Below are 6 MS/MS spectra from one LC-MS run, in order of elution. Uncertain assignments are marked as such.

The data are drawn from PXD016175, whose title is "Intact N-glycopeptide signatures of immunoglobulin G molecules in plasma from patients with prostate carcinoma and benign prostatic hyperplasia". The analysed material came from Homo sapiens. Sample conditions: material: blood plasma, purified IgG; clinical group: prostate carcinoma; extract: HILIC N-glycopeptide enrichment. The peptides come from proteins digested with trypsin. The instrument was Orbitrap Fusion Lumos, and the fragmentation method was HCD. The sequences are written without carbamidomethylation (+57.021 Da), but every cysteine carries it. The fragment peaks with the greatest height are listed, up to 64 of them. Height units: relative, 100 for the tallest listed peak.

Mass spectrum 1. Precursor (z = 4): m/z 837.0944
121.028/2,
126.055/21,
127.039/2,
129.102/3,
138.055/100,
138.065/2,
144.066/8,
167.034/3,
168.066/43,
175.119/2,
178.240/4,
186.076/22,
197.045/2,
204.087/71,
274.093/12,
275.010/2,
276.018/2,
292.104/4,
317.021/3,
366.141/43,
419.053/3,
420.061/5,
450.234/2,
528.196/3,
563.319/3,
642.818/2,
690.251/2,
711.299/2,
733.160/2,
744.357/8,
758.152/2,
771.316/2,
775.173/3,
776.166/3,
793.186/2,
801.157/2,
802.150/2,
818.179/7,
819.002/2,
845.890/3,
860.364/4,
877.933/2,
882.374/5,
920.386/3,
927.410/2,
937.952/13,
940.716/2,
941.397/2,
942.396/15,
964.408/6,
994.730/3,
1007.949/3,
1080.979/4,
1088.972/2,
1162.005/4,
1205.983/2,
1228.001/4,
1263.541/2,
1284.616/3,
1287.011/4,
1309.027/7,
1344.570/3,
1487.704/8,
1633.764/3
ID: YKN(+2059.73)NSDISSTR as its M+1 isotope (0.90)
Modifications: an N-glycan of composition HexNAc4Hex5Fuc1NeuAc1 on N3; Bonds covered: 3 of 10; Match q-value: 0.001; Residues whose order the peaks leave open: Y1-D6, S8-T10
What each peak is: 138.055 -> HexNAc fragment oxonium | 204.087 -> HexNAc oxonium | 366.141 -> HexHexNAc oxonium | 168.066 -> HexNAc-2H2O oxonium | 186.076 -> HexNAc-H2O oxonium | 274.093 -> NeuAc-H2O oxonium | 744.357 -> Y1++ | 1487.704 -> Y1 | 144.066 -> HexNAc fragment oxonium | 292.104 -> NeuAc oxonium | 528.196 -> Hex2HexNAc oxonium | 1284.616 -> Y0 | 845.890 -> Y2++ | 1633.764 -> Y1+Fuc | 563.319 -> y5 | 1007.949 -> Y4++ | 450.234 -> y4 | 642.818 -> Y0++ | 175.119 -> y1 | 1088.972 -> Y5++

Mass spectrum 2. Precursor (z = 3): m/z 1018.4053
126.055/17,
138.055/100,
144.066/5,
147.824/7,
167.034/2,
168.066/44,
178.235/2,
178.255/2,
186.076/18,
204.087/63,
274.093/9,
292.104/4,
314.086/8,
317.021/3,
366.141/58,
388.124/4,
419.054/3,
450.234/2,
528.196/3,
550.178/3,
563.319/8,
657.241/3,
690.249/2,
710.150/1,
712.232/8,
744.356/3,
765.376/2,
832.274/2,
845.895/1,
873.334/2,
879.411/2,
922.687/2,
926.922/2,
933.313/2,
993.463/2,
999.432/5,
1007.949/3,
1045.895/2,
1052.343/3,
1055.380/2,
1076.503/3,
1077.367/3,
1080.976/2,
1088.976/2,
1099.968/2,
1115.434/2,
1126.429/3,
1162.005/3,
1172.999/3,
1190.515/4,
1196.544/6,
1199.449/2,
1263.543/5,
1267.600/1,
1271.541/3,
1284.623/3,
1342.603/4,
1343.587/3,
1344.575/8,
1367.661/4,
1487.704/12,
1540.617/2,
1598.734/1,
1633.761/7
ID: N(+2059.73)NSDISSTR (0.90)
Modifications: an N-glycan of composition HexNAc4Hex5Fuc1NeuAc1 on N1; Precursor error: +2.2 ppm; Bonds covered: 4 of 8; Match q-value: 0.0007; Residues whose order the peaks leave open: S3-D4, S6-R9
What each peak is: 138.055 -> HexNAc fragment oxonium | 204.087 -> HexNAc oxonium | 366.141 -> HexHexNAc oxonium | 168.066 -> HexNAc-2H2O oxonium | 186.076 -> HexNAc-H2O oxonium | 274.093 -> NeuAc-H2O oxonium | 563.319 -> y5 | 1196.544 -> Y1 | 144.066 -> HexNAc fragment oxonium | 292.104 -> NeuAc oxonium | 1342.603 -> Y1+Fuc | 528.196 -> Hex2HexNAc oxonium | 657.241 -> HexHexNAcNeuAc oxonium | 993.463 -> Y0 | 450.234 -> y4 | 879.411 -> y8 | 765.376 -> y7

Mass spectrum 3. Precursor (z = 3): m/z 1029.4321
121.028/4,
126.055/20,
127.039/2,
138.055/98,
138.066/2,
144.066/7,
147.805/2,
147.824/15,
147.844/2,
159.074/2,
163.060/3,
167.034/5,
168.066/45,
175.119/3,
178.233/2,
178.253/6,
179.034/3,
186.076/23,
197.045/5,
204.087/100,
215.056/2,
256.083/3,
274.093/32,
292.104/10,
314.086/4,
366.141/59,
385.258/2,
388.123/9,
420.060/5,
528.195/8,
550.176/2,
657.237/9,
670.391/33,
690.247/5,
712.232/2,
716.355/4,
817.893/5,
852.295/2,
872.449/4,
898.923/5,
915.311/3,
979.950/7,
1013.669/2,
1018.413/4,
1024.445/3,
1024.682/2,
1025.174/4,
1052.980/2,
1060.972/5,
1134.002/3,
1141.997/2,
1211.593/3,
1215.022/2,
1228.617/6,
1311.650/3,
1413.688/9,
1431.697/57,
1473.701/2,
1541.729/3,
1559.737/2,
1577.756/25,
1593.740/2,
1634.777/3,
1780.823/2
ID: EN(+1856.66)ISDPTSPLR as its M+1 isotope (0.90)
Modifications: an N-glycan of composition HexNAc3Hex5Fuc1NeuAc1 on N2; Bonds covered: 4 of 10; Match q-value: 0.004; Residues whose order the peaks leave open: E1-I3, S4-D5, P6-S8, P9-L10
What each peak is: 204.087 -> HexNAc oxonium | 138.055 -> HexNAc fragment oxonium | 366.141 -> HexHexNAc oxonium | 1431.697 -> Y1 | 168.066 -> HexNAc-2H2O oxonium | 670.391 -> y6 | 274.093 -> NeuAc-H2O oxonium | 1577.756 -> Y1+Fuc | 186.076 -> HexNAc-H2O oxonium | 292.104 -> NeuAc oxonium | 657.237 -> HexHexNAcNeuAc oxonium | 528.195 -> Hex2HexNAc oxonium | 979.950 -> Y4++ | 144.066 -> HexNAc fragment oxonium | 1228.617 -> Y0 | 817.893 -> Y2++ | 1060.972 -> Y5++ | 898.923 -> Y3++ | 716.355 -> Y1++ | 872.449 -> y8 | 1634.777 -> Y2 | 175.119 -> y1 | 1780.823 -> Y2+Fuc | 385.258 -> y3

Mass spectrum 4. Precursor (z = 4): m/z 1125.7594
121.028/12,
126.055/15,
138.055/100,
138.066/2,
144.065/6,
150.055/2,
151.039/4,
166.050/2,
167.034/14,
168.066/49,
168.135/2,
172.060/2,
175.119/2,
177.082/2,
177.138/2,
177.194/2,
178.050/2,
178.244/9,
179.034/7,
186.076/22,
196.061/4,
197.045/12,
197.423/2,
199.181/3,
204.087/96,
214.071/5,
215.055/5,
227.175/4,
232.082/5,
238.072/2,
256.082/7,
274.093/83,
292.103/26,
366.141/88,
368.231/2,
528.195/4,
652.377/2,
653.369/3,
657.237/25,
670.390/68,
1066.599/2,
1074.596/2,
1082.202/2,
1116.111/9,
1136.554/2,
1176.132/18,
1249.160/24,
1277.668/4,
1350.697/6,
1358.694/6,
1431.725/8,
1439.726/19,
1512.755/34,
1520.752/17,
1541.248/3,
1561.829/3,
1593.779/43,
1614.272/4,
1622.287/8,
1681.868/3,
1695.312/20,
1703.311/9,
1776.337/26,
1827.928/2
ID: no reliable match

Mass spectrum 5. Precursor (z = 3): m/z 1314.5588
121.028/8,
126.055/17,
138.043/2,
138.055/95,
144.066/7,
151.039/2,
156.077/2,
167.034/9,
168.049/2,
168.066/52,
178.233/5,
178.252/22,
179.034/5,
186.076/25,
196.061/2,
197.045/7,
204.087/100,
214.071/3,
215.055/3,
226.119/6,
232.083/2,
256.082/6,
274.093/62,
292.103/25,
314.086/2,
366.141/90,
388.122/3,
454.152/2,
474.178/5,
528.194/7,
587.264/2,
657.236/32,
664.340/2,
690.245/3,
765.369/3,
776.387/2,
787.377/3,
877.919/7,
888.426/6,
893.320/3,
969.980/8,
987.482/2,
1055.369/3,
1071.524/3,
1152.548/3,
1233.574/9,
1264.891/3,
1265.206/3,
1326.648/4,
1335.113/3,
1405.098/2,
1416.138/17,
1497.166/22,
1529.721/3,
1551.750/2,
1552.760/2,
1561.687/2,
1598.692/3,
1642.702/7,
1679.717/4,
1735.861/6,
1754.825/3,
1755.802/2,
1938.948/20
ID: ALPQPQN(+2204.77)VTSLLGCTH as its M+1 isotope (0.90)
Modifications: an N-glycan of composition HexNAc4Hex5NeuAc2 on N7; Bonds covered: 8 of 15; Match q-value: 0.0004; Residues whose order the peaks leave open: A1-L2, P3-Q4, P5-N7, S10-L11, G13-T15
What each peak is: 204.087 -> HexNAc oxonium | 138.055 -> HexNAc fragment oxonium | 366.141 -> HexHexNAc oxonium | 274.093 -> NeuAc-H2O oxonium | 168.066 -> HexNAc-2H2O oxonium | 657.236 -> HexHexNAcNeuAc oxonium | 186.076 -> HexNAc-H2O oxonium | 292.103 -> NeuAc oxonium | 1938.948 -> Y1 | 1233.574 -> Y4++ | 969.980 -> Y1++ | 528.194 -> Hex2HexNAc oxonium | 144.066 -> HexNAc fragment oxonium | 888.426 -> y8 | 226.119 -> int. PQ | 1735.861 -> Y0 | 474.178 -> y4 | 1326.648 -> y12 | 787.377 -> y7 | 1152.548 -> Y3++ | 1071.524 -> Y2++ | 1552.760 -> y14 isotope | 1551.750 -> y14 | 587.264 -> y5 | 156.077 -> y1 | 987.482 -> y9 | 664.340 -> int. PQPQNV | 776.387 -> y14++

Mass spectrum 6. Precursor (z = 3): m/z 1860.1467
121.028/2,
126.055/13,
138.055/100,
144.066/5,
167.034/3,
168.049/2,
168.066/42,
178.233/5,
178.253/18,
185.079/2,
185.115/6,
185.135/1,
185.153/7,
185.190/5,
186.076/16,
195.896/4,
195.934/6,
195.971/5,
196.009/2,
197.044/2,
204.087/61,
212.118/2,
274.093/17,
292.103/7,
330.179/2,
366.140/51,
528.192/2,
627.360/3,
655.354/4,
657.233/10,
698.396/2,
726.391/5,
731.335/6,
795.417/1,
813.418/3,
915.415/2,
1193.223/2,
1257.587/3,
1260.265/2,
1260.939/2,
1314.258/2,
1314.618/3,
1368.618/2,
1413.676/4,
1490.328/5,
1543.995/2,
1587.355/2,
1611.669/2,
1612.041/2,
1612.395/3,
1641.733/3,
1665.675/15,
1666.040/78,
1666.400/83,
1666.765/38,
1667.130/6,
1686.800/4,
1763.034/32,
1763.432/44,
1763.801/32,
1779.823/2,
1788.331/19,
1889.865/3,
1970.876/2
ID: FSLLGHASISCTVEN(+2204.77)ETIGVWRPSPPTCEK as its M+1 isotope (0.90)
Modifications: an N-glycan of composition HexNAc4Hex5NeuAc2 on N15; Bonds covered: 7 of 29; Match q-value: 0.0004; Residues whose order the peaks leave open: F1-H6, I9-I18, G19-V20, W21-R22, P23-S24, P25-K30
What each peak is: 138.055 -> HexNAc fragment oxonium | 204.087 -> HexNAc oxonium | 366.140 -> HexHexNAc oxonium | 168.066 -> HexNAc-2H2O oxonium | 1788.331 -> Y1++ | 274.093 -> NeuAc-H2O oxonium | 186.076 -> HexNAc-H2O oxonium | 657.233 -> HexHexNAcNeuAc oxonium | 292.103 -> NeuAc oxonium | 731.335 -> y6 | 144.066 -> HexNAc fragment oxonium | 726.391 -> b7 | 1413.676 -> y12 | 655.354 -> b6 | 1686.800 -> Y0++ | 1257.587 -> y10 | 1889.865 -> Y2++ | 813.418 -> b8 | 915.415 -> y8 | 528.192 -> Hex2HexNAc oxonium | 698.396 -> a7 | 1260.265 -> Y2+++ | 330.179 -> b3-H2O | 795.417 -> b8-H2O